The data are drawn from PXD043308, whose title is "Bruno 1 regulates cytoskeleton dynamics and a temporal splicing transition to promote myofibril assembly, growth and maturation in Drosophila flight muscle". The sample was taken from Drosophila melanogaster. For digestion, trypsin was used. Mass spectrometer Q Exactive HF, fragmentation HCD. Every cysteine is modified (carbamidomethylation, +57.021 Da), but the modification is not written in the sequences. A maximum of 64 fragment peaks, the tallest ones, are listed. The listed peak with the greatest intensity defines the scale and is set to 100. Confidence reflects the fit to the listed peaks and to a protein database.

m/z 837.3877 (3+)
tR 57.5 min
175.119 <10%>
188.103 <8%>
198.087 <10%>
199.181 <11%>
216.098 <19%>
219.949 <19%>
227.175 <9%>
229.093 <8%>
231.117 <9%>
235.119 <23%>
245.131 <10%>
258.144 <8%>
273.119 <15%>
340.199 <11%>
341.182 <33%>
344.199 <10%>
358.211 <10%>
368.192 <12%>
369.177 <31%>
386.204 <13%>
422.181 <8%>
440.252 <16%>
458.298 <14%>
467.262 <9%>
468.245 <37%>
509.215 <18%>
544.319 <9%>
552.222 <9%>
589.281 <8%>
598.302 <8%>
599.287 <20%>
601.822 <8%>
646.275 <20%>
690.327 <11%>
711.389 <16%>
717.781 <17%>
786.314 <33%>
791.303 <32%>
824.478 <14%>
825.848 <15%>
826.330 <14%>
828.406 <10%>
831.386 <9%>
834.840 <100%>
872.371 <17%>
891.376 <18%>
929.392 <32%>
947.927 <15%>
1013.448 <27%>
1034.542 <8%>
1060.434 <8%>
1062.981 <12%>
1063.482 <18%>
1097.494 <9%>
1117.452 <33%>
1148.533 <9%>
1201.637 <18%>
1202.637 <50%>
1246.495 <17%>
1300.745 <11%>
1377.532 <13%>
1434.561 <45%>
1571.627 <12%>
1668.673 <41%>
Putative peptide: QSGLVMLLPHGMEGMGPEHSSCR (confident)
Theoretical neutral mass: 2509.1334 Da
Protein match: 2-oxoglutarate dehydrogenase, mitochondrial (Ogdh1, A8JNU6)
Location: 765-787
Order taken from the database: Q1-S2, P17-E18, S21-C22
Annotation: 175.119 is y(1); 188.103 is a(2); 198.087 is b(2)-H2O; 199.181 is internal LL-CO; 216.098 is b(2); 227.175 is internal LL; 231.117 is internal VM; 235.119 is internal PH; 245.131 is internal ML; 258.144 is internal SGL; 273.119 is b(3); 344.199 is internal LVM; 358.211 is a(4); 368.192 is b(4)-H2O; 369.177 is b(4)-NH3; 386.204 is b(4); 422.181 is y(3); 467.262 is b(5)-H2O; 468.245 is b(5)-NH3; 509.215 is y(4); 552.222 is internal PHGME; 598.302 is b(6)-H2O; 599.287 is b(6)-NH3; 646.275 is y(5); 711.389 is b(7)-H2O; 717.781 is y(13) 2+; 786.314 is y(14) 2+; 824.478 is b(8)-H2O; 826.330 is y(15)-NH3 2+; 831.386 is precursor-H2O 3+; 834.840 is y(15) 2+; 872.371 is y(7); 891.376 is y(16) 2+; 929.392 is y(8); 947.927 is y(17) 2+; 1013.448 is y(18) 2+; 1060.434 is y(9); 1062.981 is y(19) 2+; 1063.482 is y(19) 2+ 13C; 1117.452 is y(10); 1246.495 is y(11); 1377.532 is y(12); 1434.561 is y(13); 1571.627 is y(14); 1668.673 is y(15)